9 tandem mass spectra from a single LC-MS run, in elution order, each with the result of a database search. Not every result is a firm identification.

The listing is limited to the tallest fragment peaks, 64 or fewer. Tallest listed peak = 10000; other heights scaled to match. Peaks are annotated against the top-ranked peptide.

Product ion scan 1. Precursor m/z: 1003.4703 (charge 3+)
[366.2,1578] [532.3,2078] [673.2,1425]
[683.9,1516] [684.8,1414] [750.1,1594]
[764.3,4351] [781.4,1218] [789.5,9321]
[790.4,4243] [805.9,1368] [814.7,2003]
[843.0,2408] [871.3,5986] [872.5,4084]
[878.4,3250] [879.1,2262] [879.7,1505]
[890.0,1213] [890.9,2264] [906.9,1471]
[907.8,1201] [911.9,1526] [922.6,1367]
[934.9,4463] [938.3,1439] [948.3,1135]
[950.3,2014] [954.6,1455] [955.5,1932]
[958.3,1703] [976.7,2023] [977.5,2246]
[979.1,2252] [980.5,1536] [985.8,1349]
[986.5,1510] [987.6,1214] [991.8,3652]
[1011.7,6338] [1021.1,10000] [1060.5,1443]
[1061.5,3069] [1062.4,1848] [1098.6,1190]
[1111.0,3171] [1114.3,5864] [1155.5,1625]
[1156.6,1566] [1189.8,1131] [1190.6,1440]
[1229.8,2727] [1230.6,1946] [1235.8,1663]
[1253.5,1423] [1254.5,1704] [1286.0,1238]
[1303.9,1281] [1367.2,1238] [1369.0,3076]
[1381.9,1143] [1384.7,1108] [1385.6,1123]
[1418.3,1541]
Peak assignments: 532.3 is y4 | 871.3 is y7 +PLE | 1253.5 is y11 | 922.6 is y22(3+) | 789.5 is b4 | 1229.8 is b8 | 683.9 is b9(2+) +H | 764.3 is b10(2+) +C(+57.02) | 814.7 is b11(2+) +T | 843.0 is b12(2+) +G | 878.4 is b13(2+) +A | 986.5 is b16(2+) +GTG | 1303.9 is b21(2+) | 1098.6 is y10-H3PO4 | 1155.5 is y11-H3PO4 | 1384.7 is y14-H3PO4 | 1060.5 is b17-H2O(2+) | 1369.0 is b23-H3PO4(2+) | 1061.5 is y20-H3PO4(2+) or y19(2+) | 790.4 is b4 iso1 | 872.5 is y7 iso1 | 1230.6 is b8 iso1 | 1385.6 is y14-H3PO4 iso1
Suggested sequence: (+42.01)-SNLK(+304.21)PDVEHC(+57.02)TGAGTGS(+79.97)PLEEEVR
P(correct): 0.85
Other possibilities: (+42.01)-SNLK(+304.21)PDVEHC(+57.02)TGAGT(+79.97)GSPLEEEVR, 0.15

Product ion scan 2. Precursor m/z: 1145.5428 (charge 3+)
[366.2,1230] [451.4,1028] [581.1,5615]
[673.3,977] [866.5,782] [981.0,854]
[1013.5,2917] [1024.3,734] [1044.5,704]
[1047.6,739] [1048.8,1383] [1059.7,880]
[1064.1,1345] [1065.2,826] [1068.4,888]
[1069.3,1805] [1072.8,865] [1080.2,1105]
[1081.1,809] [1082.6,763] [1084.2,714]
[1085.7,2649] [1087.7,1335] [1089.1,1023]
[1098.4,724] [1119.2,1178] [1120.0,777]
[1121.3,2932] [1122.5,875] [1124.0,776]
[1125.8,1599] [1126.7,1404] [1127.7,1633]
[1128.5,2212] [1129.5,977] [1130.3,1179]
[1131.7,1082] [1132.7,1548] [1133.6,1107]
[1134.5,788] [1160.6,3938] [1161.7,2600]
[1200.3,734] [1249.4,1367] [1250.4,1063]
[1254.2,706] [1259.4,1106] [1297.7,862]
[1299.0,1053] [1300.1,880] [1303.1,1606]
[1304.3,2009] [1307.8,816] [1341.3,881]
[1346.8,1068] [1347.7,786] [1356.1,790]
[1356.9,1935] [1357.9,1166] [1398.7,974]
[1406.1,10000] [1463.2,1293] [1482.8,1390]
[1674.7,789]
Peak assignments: 451.4 is y1 +K(+304.21) | 1160.6 is y8 | 581.1 is y8(2+) | 1125.8 is y18(2+) | 1297.7 is y21(2+) +EQS | 1098.4 is b7 | 1674.7 is b12 | 866.5 is b13(2+) +G | 1024.3 is b16(2+) +LDS | 1087.7 is b8-H3PO4 | 1161.7 is y8 iso1
Suggested sequence: (+304.21)-ASNS(+79.97)PEQSSC(+57.02)LEGLDSEVPGPTEDLK(+304.21)
P(correct): 0.75
Other possibilities: (+304.21)-AS(+79.97)NSPEQSSC(+57.02)LEGLDSEVPGPTEDLK(+304.21), 0.15

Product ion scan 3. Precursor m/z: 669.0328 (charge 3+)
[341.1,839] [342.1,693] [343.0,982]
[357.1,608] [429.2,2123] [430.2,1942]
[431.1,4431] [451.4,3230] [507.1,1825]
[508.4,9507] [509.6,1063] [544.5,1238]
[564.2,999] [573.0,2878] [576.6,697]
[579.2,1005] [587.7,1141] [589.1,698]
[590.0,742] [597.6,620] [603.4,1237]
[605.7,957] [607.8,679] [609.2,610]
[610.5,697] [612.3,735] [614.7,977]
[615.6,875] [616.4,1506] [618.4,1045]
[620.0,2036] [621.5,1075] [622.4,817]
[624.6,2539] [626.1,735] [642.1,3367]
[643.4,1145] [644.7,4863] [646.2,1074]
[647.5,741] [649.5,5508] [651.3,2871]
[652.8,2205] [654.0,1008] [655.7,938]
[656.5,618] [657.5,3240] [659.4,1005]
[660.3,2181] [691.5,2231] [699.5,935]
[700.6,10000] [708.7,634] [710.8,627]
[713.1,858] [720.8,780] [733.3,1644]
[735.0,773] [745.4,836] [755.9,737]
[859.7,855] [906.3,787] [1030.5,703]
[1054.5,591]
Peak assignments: 451.4 is y1 +K(+304.21) | 508.4 is y2 +G | 431.1 is y5(2+) +SS(+79.97)V | 733.3 is b4 | 1030.5 is b7 +PSI | 573.0 is b9(2+) +GG | 616.4 is b10(2+) +S | 644.7 is y11-H3PO4(2+) | 544.5 is b8(2+) or y8(2+)
Suggested sequence: (+304.21)-SLDLPSIGGSS(+79.97)VGK(+304.21)
P(correct): 0.85
Other possibilities: (+304.21)-SLDLPSIGGS(+79.97)SVGK(+304.21), 0.15

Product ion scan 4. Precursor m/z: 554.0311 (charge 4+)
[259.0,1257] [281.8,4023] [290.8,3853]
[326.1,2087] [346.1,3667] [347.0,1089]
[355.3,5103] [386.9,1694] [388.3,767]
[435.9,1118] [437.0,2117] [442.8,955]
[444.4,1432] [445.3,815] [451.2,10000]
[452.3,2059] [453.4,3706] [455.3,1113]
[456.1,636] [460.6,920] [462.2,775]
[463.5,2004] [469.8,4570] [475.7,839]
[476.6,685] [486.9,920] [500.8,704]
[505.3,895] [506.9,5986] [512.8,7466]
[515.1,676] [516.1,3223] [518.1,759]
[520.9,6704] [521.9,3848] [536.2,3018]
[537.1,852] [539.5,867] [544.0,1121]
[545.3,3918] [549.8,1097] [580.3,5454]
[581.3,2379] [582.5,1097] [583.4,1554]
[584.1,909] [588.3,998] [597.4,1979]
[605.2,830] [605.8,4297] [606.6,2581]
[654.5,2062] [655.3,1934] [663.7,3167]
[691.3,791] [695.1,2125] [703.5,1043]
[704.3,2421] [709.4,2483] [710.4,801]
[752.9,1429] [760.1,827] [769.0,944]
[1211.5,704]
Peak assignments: 451.2 is y1 +K(+304.21) | 580.3 is y2 +E | 290.8 is y2(2+) | 709.4 is y3 +E | 355.3 is y3(2+) | 453.4 is y5(2+) +PV | 583.4 is y7(2+) +LF | 663.7 is y8(2+) +C(+57.02) | 703.5 is b9(2+) | 752.9 is b10(2+) +V | 691.3 is y3-H2O | 588.3 is b3-H3PO4 | 475.7 is b6-H3PO4(2+) | 605.8 is b8-H3PO4(2+) | 654.5 is b9-H3PO4(2+) or y8-H2O(2+) | 549.8 is parent-H2O(4+) | 452.3 is y1 iso1 | 710.4 is y3 iso1
Suggested sequence: (+304.21)-VDS(+79.97)TTC(+57.02)LFPVEEK(+304.21)
P(correct): 0.40
Other possibilities: (+304.21)-VDST(+79.97)TC(+57.02)LFPVEEK(+304.21), 0.35; (+304.21)-VDSTT(+79.97)C(+57.02)LFPVEEK(+304.21), 0.25

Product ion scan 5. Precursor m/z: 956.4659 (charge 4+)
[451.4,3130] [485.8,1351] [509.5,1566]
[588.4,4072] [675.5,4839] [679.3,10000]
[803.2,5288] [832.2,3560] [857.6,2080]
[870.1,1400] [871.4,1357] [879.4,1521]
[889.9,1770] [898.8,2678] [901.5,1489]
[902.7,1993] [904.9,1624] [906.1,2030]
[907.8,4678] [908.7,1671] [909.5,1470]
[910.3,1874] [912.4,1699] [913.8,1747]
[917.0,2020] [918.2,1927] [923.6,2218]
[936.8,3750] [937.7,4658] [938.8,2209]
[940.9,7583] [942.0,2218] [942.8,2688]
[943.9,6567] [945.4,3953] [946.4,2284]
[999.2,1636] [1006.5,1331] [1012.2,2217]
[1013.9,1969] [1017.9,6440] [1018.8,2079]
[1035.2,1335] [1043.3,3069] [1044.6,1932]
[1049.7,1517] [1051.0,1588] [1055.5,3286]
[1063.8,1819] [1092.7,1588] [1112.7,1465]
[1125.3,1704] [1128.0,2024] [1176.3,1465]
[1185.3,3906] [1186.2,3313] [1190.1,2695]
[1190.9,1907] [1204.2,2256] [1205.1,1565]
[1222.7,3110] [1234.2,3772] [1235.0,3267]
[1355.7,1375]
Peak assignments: 451.4 is y1 +K(+304.21) | 588.4 is y2 +H | 509.5 is y6(2+) | 857.6 is y12(2+) | 1043.3 is y16(2+) | 803.2 is y19(3+) +PSH | 832.2 is y20(3+) +S | 870.1 is b13(2+) | 898.8 is b14(2+) +G | 1055.5 is b17(2+) +SNL | 1234.2 is b20(2+) +IED | 675.5 is b4-H3PO4 | 901.5 is b6-H3PO4 | 1185.3 is b20-H3PO4(2+) | 999.2 is b16(2+) or b6 | 1017.9 is y25(3+) or y6
Suggested sequence: (+304.21)-TEAS(+79.97)PESMLSPSHGSNLIEDPLEAETQHK(+304.21)
P(correct): 0.50
Other possibilities: (+304.21)-TEASPESMLS(+79.97)PSHGSNLIEDPLEAETQHK(+304.21), 0.30; (+304.21)-TEASPES(+79.97)MLSPSHGSNLIEDPLEAETQHK(+304.21), 0.10

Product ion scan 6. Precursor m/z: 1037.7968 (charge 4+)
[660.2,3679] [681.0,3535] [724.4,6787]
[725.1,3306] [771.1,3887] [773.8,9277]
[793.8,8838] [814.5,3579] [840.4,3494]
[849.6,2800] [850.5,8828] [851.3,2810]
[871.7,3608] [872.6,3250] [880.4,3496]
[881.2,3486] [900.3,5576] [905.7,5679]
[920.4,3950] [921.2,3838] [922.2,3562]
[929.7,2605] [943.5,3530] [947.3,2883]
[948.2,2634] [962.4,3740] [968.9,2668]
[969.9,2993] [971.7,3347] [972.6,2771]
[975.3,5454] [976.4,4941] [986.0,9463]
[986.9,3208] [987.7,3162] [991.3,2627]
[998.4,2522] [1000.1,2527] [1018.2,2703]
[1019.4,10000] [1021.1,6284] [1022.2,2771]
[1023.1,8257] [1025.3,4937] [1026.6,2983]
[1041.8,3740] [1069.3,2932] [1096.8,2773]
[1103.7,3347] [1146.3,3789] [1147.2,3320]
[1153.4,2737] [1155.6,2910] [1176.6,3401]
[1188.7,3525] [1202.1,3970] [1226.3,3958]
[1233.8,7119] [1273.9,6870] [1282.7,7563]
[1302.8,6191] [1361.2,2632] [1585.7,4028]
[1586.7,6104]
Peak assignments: 975.3 is y8 | 1103.7 is y9 +Q | 1585.7 is y14 | 1146.3 is y21(2+) | 850.5 is b2 +(+304.21)-K(+304.21)I | 929.7 is b11(2+) | 1282.7 is b18(2+) | 724.4 is b8-H3PO4(2+) | 880.4 is b11-H3PO4(2+) | 1176.6 is b17-H3PO4(2+) | 851.3 is b2 iso1
Suggested sequence: (+304.21)-K(+304.21)IS(+79.97)LGTQEPSQPLPLGDLPQASVQGSELNYHR
P(correct): 0.50
Other possibilities: (+304.21)-K(+304.21)ISLGT(+79.97)QEPSQPLPLGDLPQASVQGSELNYHR, 0.35

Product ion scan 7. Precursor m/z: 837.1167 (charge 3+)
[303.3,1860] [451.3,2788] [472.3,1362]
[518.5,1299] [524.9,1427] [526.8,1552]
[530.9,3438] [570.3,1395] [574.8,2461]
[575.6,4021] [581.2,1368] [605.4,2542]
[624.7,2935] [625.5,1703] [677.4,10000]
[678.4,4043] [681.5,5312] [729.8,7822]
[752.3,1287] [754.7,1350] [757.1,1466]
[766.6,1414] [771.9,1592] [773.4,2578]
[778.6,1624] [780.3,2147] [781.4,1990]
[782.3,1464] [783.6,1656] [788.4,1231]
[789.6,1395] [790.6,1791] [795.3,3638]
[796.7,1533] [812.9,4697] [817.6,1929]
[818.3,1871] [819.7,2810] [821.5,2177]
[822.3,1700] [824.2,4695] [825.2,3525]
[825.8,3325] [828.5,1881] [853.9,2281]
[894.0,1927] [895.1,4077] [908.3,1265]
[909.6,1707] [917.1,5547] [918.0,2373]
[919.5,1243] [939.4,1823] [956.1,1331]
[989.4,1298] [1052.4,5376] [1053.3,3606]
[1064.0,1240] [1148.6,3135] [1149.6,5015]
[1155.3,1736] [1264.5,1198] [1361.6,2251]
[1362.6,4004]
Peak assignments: 451.3 is y1 +K(+304.21) | 677.4 is y3 +PE | 1148.6 is y7 | 939.4 is b5 | 1052.4 is b6 +I | 1149.6 is b7 +P | 624.7 is b8(2+) +V | 1361.6 is b9 +I | 917.1 is b13(2+) | 919.5 is y5-H2O | 575.6 is b7(2+) or b8-H3PO4(2+) | 729.8 is b10(2+) or y10(2+) | 824.2 is b4 or y4 | 678.4 is y3 iso1 | 1053.3 is b6 iso1
Suggested sequence: (+304.21)-SHS(+79.97)QDIPVIPNLFPEK(+304.21)
P(correct): 0.95
Other possibilities: (+304.21)-S(+79.97)HSQDIPVIPNLFPEK(+304.21), 0.05

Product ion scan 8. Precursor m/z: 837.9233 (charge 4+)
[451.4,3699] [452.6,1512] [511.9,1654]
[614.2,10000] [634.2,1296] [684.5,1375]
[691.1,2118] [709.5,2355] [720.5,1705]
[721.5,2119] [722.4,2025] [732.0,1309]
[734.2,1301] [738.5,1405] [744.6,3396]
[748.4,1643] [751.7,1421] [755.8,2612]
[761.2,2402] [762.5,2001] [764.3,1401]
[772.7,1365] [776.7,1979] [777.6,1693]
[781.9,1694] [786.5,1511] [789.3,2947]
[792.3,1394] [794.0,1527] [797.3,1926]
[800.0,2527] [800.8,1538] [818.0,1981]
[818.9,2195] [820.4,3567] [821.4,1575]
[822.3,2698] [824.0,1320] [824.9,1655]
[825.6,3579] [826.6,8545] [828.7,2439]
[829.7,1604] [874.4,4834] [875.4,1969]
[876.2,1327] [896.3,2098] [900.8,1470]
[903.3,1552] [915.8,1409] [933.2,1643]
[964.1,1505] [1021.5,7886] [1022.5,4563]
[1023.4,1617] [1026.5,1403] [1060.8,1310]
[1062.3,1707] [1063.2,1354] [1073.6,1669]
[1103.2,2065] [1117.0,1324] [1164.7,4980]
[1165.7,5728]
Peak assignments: 451.4 is y1 +K(+304.21) | 903.3 is y5 | 900.8 is y13(2+) | 1164.7 is y18(2+) | 761.2 is b4 | 874.4 is b5 +L | 1021.5 is b6 +F | 875.4 is b5 iso1 | 1022.5 is b6 iso1
Suggested sequence: (+304.21)-VDLELFPSPDMEC(+57.02)ADVPLLT(+79.97)PSSK(+304.21)
P(correct): 0.80
Other possibilities: none

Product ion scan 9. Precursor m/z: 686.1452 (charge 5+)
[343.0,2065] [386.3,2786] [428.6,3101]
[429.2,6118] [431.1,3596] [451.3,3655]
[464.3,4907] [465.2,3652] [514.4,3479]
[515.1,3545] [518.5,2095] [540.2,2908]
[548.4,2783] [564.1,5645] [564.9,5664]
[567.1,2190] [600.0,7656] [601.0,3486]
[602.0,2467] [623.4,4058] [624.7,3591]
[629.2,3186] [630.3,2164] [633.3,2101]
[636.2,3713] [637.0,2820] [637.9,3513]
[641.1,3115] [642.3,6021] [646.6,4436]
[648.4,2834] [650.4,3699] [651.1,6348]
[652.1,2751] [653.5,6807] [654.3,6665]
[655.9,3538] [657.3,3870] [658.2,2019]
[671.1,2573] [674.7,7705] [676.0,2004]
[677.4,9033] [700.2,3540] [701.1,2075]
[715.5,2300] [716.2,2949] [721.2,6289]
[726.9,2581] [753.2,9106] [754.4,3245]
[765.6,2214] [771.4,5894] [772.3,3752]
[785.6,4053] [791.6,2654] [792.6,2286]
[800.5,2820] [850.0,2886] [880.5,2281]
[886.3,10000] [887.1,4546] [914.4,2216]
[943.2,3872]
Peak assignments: 700.2 is y6 | 785.6 is y14(2+) | 850.0 is y15(2+) +E | 914.4 is y16(2+) +E | 943.2 is y17(2+) +G | 771.4 is b4 | 642.3 is a3 | 701.1 is y6 iso1 | 772.3 is b4 iso1
Suggested sequence: (+304.21)-TS(+79.97)PTPSVFVELGEEELEAVTARPEAVER
P(correct): 0.70
Other possibilities: (+304.21)-TSPT(+79.97)PSVFVELGEEELEAVTARPEAVER, 0.10; (+304.21)-T(+79.97)SPTPSVFVELGEEELEAVTARPEAVER, 0.05

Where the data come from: Sample species: Mus musculus. The sample: strain: Collaborative Cross strains (mixed in multiplex); material: kidney; treatment: fasted 6 hours; extract: Fe-NTA phosphopeptide enrichment; multiplexed samples: male and female mice of 58 Collaborative Cross strains plus pooled reference. The digest was prepared with trypsin. Fragmentation was carried out by CID. The fragment scans are low resolution (about ±0.5 m/z).